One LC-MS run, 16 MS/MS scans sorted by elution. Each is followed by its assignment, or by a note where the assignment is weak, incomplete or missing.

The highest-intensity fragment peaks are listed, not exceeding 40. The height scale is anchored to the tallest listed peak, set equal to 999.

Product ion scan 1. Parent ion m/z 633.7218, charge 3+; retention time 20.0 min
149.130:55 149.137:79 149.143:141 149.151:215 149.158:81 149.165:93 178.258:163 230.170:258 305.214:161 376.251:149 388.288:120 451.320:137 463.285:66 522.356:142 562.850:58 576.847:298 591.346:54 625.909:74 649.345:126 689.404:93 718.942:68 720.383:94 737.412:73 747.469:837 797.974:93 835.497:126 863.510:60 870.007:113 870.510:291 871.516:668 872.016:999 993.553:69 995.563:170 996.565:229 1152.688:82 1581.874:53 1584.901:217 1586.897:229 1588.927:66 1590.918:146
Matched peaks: 305.214 tag ion; 376.251 b1; 451.320 y1; 463.285 b2; 522.356 y2; 576.847 b6 2+; 625.909 y6 2+; 649.345 b4; 689.404 b8 2+; 718.942 y8 2+; 720.383 b5; 747.469 y4; 1152.688 b6
Candidates:
- [TMTpro]-ASGEAK[TMTpro]PQAK[TMTpro] (99%)
Calculated mass: 1898.1407 Da | Cleavages seen: 7 of 9 | Termini: one end was not made by the enzyme

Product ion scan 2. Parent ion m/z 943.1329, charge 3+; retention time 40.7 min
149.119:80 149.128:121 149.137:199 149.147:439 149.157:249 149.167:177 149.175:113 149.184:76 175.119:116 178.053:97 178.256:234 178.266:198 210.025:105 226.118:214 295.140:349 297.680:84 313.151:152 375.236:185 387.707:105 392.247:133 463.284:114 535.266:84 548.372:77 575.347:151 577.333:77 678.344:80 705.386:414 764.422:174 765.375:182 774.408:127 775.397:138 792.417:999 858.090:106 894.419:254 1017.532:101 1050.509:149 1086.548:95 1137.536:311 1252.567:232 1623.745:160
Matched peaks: 175.119 y1; 226.118 internal-PQ; 295.140 internal-QSP-H2O; 313.151 internal-QSP; 375.236 y3; 392.247 b1; 463.284 b2; 577.333 b3; 678.344 y6; 705.386 b4; 764.422 a5; 765.375 y7; 774.408 b5-H2O; 775.397 b5-NH3; 792.417 b5; 894.419 y8; 1017.532 b7; 1050.509 y10; 1086.548 b8-H2O; 1137.536 y11; 1252.567 y12; 1623.745 y17
Candidates:
- [TMTpro]-SANQSPQSVGGSGIDSGVESTSDSLR as its M+1 isotope (99%)
Calculated mass: 2825.3600 Da | Cleavages seen: 15 of 25

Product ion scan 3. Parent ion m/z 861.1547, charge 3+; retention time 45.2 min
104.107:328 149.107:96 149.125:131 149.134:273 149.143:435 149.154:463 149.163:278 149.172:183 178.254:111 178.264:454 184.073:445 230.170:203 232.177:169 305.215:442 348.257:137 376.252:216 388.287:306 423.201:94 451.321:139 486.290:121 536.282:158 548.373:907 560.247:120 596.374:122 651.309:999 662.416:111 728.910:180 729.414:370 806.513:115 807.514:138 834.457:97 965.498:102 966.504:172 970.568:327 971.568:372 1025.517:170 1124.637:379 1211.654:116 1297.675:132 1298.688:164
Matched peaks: 305.215 tag ion; 348.257 a1; 376.252 b1; 423.201 internal-PPNN; 451.321 y1; 536.282 b2; 548.373 y2; 651.309 b3; 662.416 y3; 728.910 b7 2+; 729.414 b7 2+ M+1; 806.513 internal-PIYK[TMTpro]; 807.514 internal-PIYK[TMTpro] M+1; 970.568 y6; 971.568 y6 M+1; 1124.637 y8
Candidates:
- [TMTpro]-AC[Carbamidomethyl]DPIYK[TMTpro]PGPPNNPK[TMTpro] as its M+1 isotope (99%)
Calculated mass: 2579.4352 Da | Cleavages seen: 8 of 14

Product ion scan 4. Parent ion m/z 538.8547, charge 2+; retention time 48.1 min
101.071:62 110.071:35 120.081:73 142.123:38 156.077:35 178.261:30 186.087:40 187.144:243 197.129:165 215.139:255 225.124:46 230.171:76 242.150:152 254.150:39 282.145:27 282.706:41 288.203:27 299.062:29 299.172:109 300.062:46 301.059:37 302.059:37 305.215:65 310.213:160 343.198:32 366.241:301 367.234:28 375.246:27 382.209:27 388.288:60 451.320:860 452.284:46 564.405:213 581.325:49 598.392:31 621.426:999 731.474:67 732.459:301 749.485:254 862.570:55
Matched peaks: 101.071 immonium Q; 186.087 internal-QG; 187.144 a2; 197.129 b2-H2O; 215.139 b2; 242.150 internal-IQ; 299.172 internal-IQG; 305.215 tag ion; 310.213 b3-H2O; 343.198 internal-TIQ; 375.246 y4 2+; 451.320 y1; 564.405 y2; 621.426 y3; 731.474 y4-H2O; 732.459 y4-NH3; 749.485 y4; 862.570 y5
Candidates:
- LTIQGLK[TMTpro] (99%)
Calculated mass: 1075.6926 Da | Cleavages seen: 5 of 6

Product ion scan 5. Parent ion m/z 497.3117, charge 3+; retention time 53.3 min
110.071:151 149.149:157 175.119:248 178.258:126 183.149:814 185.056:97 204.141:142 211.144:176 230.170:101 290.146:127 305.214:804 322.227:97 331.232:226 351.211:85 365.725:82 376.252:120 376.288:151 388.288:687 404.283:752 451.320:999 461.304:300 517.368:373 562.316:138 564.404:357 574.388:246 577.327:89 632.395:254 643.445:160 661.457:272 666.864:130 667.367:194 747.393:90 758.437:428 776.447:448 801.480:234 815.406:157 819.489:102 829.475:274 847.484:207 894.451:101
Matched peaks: nothing assigned
Candidates: unknown

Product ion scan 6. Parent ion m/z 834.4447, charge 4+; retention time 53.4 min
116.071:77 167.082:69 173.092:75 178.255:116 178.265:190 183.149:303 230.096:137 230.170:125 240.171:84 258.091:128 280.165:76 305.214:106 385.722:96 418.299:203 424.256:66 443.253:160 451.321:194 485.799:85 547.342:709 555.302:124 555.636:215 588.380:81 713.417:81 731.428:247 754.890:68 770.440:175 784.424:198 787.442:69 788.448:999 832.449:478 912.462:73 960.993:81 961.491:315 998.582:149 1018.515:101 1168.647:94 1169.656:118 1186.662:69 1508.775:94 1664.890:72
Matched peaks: 230.096 internal-PC[Carbamidomethyl]-CO; 258.091 internal-PC[Carbamidomethyl]; 305.214 tag ion; 418.299 b1; 451.321 y1; 547.342 b2; 555.302 y8 3+; 555.636 y8 3+ M+1; 588.380 y2; 713.417 b4-H2O; 731.428 b4; 770.440 b5-H2O; 787.442 internal-PPC[Carbamidomethyl]K[TMTpro]; 788.448 b5; 832.449 y8 2+; 912.462 y9 2+; 960.993 y10 2+; 961.491 y10 2+ M+1; 998.582 b7; 1168.647 b9-H2O; 1169.656 b9-H2O M+1; 1186.662 b9
Candidates:
- [TMTpro]-LEPSGPISTINPC[Carbamidomethyl]PPC[Carbamidomethyl]K[TMTpro]EC[Carbamidomethyl]HK[TMTpro] as its M+1 isotope (55%)
- [TMTpro]-LEPSGPISTIN[Deamidated]PC[Carbamidomethyl]PPC[Carbamidomethyl]K[TMTpro]EC[Carbamidomethyl]HK[TMTpro] (45%)
Deamidation and a 13C precursor both add about 1 Da.

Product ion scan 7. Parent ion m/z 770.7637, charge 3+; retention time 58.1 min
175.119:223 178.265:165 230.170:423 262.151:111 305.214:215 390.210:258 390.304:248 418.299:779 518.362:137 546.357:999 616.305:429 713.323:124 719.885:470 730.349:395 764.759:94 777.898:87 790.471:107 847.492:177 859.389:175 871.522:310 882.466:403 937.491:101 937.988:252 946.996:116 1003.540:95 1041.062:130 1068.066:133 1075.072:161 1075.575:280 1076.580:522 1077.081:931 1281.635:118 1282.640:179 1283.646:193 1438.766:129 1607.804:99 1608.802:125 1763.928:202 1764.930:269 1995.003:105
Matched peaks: 175.119 y1; 262.151 y2; 305.214 tag ion; 390.210 y3; 390.304 a1; 418.299 b1; 518.362 a2; 546.357 b2; 616.305 y5; 713.323 y6-NH3; 719.885 y9 2+; 730.349 y6; 764.759 precursor-NH3 3+; 790.471 b8 2+; 847.492 b9 2+; 859.389 y7; 871.522 b5; 882.466 y12 2+; 937.491 y13-H2O 2+; 937.988 y13-NH3 2+; 1438.766 y9; 1763.928 y12; 1764.930 y12 M+1
Candidates:
- [TMTpro]-LQPLDFK[TMTpro]ENPEQSR as its M+1 isotope (99%)
Calculated mass: 2308.2672 Da | Cleavages seen: 9 of 13

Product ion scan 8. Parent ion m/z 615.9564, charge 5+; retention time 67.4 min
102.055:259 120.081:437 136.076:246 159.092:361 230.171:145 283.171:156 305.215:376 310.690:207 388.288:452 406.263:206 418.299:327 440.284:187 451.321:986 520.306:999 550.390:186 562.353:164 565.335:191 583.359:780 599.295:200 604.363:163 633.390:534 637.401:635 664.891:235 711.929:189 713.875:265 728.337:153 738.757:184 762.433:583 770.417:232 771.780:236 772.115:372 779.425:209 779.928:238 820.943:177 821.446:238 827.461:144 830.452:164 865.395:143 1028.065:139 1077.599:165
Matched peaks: 102.055 immonium E; 120.081 immonium F; 136.076 immonium Y; 305.215 tag ion; 406.263 b1; 520.306 b2; 599.295 y4; 633.390 b3; 711.929 b7 2+; 713.875 y8 2+; 728.337 y5; 738.757 y12 3+; 762.433 b4; 770.417 y9 2+; 771.780 y13 3+; 772.115 y13 3+ M+1; 865.395 y6
Candidates:
- [TMTpro]-TNLEVEK[TMTpro]LLEK[TMTpro]HEYNFR as its M+1 isotope (99%)
Calculated mass: 3073.7382 Da | Cleavages seen: 11 of 16

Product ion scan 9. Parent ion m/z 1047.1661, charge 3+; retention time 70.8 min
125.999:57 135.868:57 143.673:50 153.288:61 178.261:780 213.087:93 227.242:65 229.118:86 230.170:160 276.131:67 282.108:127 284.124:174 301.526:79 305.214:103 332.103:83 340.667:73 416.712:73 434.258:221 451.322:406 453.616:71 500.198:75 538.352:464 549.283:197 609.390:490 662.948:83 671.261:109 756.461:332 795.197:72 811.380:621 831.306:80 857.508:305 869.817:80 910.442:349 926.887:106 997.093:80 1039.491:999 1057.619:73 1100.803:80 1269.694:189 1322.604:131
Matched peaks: 213.087 internal-PD; 229.118 internal-VE; 284.124 internal-PAD; 305.214 tag ion; 332.103 internal-GNC[Carbamidomethyl]; 434.258 b1; 451.322 y1; 500.198 internal-PADSE; 538.352 y2; 549.283 b2; 609.390 y3; 756.461 y4; 811.380 b4; 857.508 y5; 910.442 b5; 1039.491 b6; 1057.619 y7; 1269.694 y9; 1322.604 b9
Candidates:
- [TMTpro]-EDFDVEPADSEGNC[Carbamidomethyl]PDSLTFASK[TMTpro] as its M+1 isotope (98%)
Calculated mass: 3137.4632 Da | Cleavages seen: 13 of 22

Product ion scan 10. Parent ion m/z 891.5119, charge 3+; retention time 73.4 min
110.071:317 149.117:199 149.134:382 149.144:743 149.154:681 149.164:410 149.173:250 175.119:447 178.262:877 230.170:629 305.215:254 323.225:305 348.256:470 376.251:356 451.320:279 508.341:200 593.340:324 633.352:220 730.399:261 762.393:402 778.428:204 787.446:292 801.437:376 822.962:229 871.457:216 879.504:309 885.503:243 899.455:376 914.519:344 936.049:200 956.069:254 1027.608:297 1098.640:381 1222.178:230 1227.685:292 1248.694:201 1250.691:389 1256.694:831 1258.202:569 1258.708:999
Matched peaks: 110.071 immonium H; 175.119 y1; 305.215 tag ion; 348.256 a1; 376.251 b1; 593.340 y5; 633.352 b3; 730.399 y6; 762.393 b4; 787.446 b8 2+; 801.437 y7; 822.962 b9 2+; 871.457 a5; 879.504 b10 2+; 885.503 precursor-NH3 3+; 899.455 b5; 914.519 y8; 936.049 b11 2+; 1027.608 y9; 1098.640 y10; 1227.685 y11
Candidates:
- [TMTpro]-AQEEHIK[TMTpro]EALLAHSFLAR as its M+1 isotope (99%)
Calculated mass: 2670.5103 Da | Cleavages seen: 12 of 17

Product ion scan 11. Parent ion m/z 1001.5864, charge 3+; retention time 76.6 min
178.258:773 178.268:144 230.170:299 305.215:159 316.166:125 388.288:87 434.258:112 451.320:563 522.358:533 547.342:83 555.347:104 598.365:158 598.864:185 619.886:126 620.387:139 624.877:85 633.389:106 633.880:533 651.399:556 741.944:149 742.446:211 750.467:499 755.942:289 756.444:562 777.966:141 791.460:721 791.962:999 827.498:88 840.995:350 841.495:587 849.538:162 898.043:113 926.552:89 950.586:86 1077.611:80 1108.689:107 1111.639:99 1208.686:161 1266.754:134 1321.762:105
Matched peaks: 305.215 tag ion; 316.166 internal-APF; 434.258 b1; 451.320 y1; 522.358 y2; 547.342 b2; 598.365 b5 2+; 598.864 b5 2+ M+1; 624.877 b6-H2O 2+; 633.389 y3-H2O; 633.880 b6 2+; 651.399 y3; 750.467 y4; 755.942 b8 2+; 756.444 b8 2+ M+1; 791.460 b9 2+; 791.962 b9 2+ M+1; 840.995 b10 2+; 841.495 b10 2+ M+1; 849.538 y5; 950.586 y6; 1108.689 b4; 1208.686 y9; 1266.754 b6; 1321.762 y10
Candidates:
- [TMTpro]-ELK[TMTpro]ESAPFAVIGSNTVVEAK[TMTpro] as its M+1 isotope (99%)
Calculated mass: 3000.7317 Da | Cleavages seen: 15 of 19

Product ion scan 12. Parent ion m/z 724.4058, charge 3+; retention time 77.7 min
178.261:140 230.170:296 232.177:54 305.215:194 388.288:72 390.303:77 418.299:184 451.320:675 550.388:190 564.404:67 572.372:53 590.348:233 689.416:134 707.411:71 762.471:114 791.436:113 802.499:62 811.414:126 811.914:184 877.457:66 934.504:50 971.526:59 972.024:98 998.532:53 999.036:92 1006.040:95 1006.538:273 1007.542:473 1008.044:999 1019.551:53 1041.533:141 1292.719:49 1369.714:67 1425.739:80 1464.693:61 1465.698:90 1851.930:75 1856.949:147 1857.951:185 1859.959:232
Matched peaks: 305.215 tag ion; 390.303 a1; 418.299 b1; 451.320 y1; 550.388 y2; 590.348 b3; 689.416 b4; 791.436 y11 2+; 802.499 b5; 877.457 y13 2+; 1041.533 y6; 1369.714 y9
Candidates:
- [TMTpro]-LGDVISIQPC[Carbamidomethyl]PDVK[TMTpro] with a sodium ion in place of a proton (+21.982 Da) (unlocalised) (90%)

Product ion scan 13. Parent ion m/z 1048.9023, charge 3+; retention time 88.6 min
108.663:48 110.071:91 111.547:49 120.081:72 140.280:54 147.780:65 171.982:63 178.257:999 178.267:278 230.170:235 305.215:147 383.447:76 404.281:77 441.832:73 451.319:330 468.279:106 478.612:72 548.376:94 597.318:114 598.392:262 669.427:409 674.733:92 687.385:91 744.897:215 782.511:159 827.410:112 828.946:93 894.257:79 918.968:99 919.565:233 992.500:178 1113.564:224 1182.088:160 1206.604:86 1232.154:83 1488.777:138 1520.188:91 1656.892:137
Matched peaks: 110.071 immonium H; 120.081 immonium F; 305.215 tag ion; 451.319 y1; 468.279 b1; 597.318 b2; 598.392 y2; 669.427 y3; 687.385 b6 2+; 744.897 b7 2+; 782.511 y4; 827.410 b4; 828.946 y12 2+; 918.968 b11 2+; 919.565 y5; 992.500 b12 2+; 1113.564 b14 2+; 1182.088 b15 2+; 1488.777 b7; 1656.892 y12
Candidates:
- [TMTpro]-YETEK[TMTpro]NN[Deamidated]GAGYFLEHLAFK[TMTpro] (99%)
Calculated mass: 3143.6749 Da | Cleavages seen: 12 of 18

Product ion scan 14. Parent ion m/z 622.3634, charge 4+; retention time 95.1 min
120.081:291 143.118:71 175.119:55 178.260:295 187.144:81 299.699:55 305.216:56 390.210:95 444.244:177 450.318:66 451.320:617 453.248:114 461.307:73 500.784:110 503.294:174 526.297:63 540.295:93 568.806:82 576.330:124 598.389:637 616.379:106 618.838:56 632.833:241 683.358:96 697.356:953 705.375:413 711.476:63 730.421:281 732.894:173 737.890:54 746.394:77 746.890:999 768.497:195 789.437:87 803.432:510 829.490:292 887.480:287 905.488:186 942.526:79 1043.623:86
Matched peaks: 120.081 immonium F; 299.699 y2 2+; 305.216 tag ion; 451.320 y1; 540.295 b8 2+; 568.806 b9 2+; 598.389 y2; 632.833 b10 2+; 697.356 b11 2+; 711.476 y3; 737.890 b12-H2O 2+; 746.890 b12 2+; 768.497 y4; 803.432 b13 2+; 942.526 b7
Candidates:
- [TMTpro]-VEAD[Dehydrated]LAGHGQEVLIGLFK[TMTpro] (55%)
- [TMTpro]-VE[Dehydrated]ADLAGHGQEVLIGLFK[TMTpro] (30%)
- something unlisted (15%)
Positional isomers that this scan does not fully resolve.

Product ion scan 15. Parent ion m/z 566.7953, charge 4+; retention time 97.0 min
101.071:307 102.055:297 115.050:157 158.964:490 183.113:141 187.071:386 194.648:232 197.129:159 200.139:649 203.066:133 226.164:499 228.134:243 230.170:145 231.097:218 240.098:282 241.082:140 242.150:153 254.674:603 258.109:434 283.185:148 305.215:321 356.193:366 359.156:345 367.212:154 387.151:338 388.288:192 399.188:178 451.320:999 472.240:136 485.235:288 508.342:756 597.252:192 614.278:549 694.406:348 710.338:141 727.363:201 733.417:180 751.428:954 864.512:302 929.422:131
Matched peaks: 101.071 immonium Q; 102.055 immonium E; 115.050 internal-GG; 187.071 internal-GE; 200.139 a2; 203.066 internal-SD; 226.164 y1 2+; 228.134 b2; 231.097 internal-TE; 240.098 internal-QE-H2O; 242.150 internal-LQ; 254.674 y2 2+; 258.109 internal-QE; 283.185 y3 2+; 305.215 tag ion; 356.193 b3; 359.156 internal-TEQ; 367.212 y5-H2O 2+; 387.151 internal-QEE; 451.320 y1; 472.240 internal-LTEQ; 485.235 b4; 508.342 y2; 597.252 b5-NH3; 614.278 b5; 694.406 y4; 710.338 b6-NH3; 727.363 b6; 733.417 y5-H2O; 751.428 y5; 864.512 y6; 929.422 b8
Candidates:
- NLQEEISDLTEQLGEGGK[TMTpro] (99%)
Calculated mass: 2263.1504 Da | Cleavages seen: 12 of 17

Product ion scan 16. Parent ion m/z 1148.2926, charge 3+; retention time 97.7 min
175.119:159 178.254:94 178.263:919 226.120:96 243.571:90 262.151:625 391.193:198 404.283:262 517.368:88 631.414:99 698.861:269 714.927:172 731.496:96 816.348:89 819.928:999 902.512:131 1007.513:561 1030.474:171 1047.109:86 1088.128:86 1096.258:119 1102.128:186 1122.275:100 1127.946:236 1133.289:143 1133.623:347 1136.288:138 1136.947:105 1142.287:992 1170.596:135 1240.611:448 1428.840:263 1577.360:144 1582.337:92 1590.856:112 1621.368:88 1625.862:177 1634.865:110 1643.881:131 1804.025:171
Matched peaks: 175.119 y1; 226.120 internal-PQ; 262.151 y2; 391.193 y3; 404.283 b1; 517.368 b2; 698.861 y12 2+; 714.927 b10 2+; 731.496 b4; 819.928 y14 2+; 902.512 b13 2+; 1007.513 y17 2+; 1030.474 y9; 1142.287 precursor-NH3 3+; 1240.611 y11; 1428.840 b10; 1582.337 b25-NH3 2+; 1590.856 b25 2+; 1625.862 b26-NH3 2+; 1804.025 b13
Candidates:
- [TMTpro]-VLTLSERPLDFLDLERPLPTPQSEESR as its M+1 isotope (90%)
Calculated mass: 3440.8476 Da | Cleavages seen: 11 of 26

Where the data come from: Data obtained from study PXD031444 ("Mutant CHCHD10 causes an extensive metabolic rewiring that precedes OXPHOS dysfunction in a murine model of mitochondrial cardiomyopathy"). Species of origin: Mus musculus. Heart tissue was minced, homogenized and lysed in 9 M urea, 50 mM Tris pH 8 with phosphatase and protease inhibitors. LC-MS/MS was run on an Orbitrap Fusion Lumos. Sample details: material: heart. Protease used: trypsin. Measured on Orbitrap Fusion Lumos (HCD).